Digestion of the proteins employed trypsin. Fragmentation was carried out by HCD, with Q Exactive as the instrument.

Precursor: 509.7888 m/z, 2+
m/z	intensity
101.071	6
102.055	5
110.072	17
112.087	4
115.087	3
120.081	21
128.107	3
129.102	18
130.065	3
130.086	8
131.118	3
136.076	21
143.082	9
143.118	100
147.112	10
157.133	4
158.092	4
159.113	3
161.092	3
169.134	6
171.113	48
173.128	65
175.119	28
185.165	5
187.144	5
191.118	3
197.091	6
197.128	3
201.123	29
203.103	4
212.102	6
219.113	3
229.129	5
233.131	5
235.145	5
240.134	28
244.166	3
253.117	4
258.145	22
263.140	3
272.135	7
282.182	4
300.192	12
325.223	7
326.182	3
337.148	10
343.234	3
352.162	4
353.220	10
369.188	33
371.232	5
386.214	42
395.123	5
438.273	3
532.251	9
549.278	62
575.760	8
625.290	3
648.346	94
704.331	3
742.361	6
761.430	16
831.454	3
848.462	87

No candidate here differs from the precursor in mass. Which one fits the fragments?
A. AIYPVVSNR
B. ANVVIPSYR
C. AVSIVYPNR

Answer: C, AVSIVYPNR. The number of matched b and y ions is 1 for A, 1 for B and 9 for C.

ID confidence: confident
Fragment annotation:
* 143.12 = a2
* 648.35 = y5
* 848.46 = y7
* 173.13 = int(SI-CO)
* 549.28 = y4
* 171.11 = b2
* 386.21 = y3
* 369.19 = y3-NH3
* 201.12 = int(SI)
* 175.12 = y1
* 240.13 = b3-H2O
* 258.15 = b3
* 136.08 = immonium Y
* 761.43 = y6
* 300.19 = int(VSI)
* 353.22 = b4-H2O
* 532.25 = y4-NH3
* 272.14 = y2-NH3
* 212.10 = int(PN)
* 235.15 = int(VY-CO)
* 371.23 = b4
* 282.18 = int(VSI-H2O)
* 158.09 = y1-NH3
* 112.09 = immonium R-NH3
* 343.23 = a4
* 263.14 = int(VY)